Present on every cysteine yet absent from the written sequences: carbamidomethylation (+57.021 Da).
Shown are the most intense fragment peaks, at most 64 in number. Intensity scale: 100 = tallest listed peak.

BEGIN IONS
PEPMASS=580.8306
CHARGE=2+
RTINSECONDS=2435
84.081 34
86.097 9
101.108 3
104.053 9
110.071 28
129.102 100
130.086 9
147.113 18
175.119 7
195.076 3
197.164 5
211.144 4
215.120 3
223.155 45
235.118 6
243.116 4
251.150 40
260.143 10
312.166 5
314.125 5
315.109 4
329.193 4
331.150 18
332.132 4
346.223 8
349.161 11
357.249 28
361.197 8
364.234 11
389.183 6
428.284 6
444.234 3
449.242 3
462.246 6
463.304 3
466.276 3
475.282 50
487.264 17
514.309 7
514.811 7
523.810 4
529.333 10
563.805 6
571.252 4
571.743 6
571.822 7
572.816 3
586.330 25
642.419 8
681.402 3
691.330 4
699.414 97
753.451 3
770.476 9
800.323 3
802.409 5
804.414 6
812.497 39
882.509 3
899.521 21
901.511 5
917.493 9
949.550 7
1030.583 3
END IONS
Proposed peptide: NPHIIVGTPGR (99%)
Elemental formula: C51H85N17O14 | Calculated mass: 1159.6462 Da | Cleavages seen: 8 of 10 | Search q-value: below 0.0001 | Organism: Bacillus atrophaeus | Measured neutral mass: 1159.647 Da
Assignments: {"immonium L/I": 86.10, "immonium H": 110.07, "y1": 175.12, "b2-NH3": 195.08, "int. HI-CO": 223.16, "int. PH": 235.12, "int. HI": 251.15, "y3-NH3": 312.17, "y3": 329.19, "b3-H2O": 331.15, "b3-NH3": 332.13, "b3": 349.16, "int. HII": 364.23, "b4-H2O": 444.23, "b4": 462.25, "int. HIIV": 463.30, "y9-H2O++": 466.28, "y9++": 475.28, "y5": 487.26, "y10++": 523.81, "prec-H2O++": 571.82, "y6": 586.33, "y7-H2O": 681.40, "y7": 699.41, "y8": 812.50, "y9": 949.55}

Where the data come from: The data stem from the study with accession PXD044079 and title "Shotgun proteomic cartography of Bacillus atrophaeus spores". The sample derives from Bacillus atrophaeus ATCC 9372. The sample: strain: ATCC 9372; material: spores; extract: SDS-PAGE single band, trypsin digest. Protein digestion was performed with trypsin. Acquisition was done on Q Exactive HF.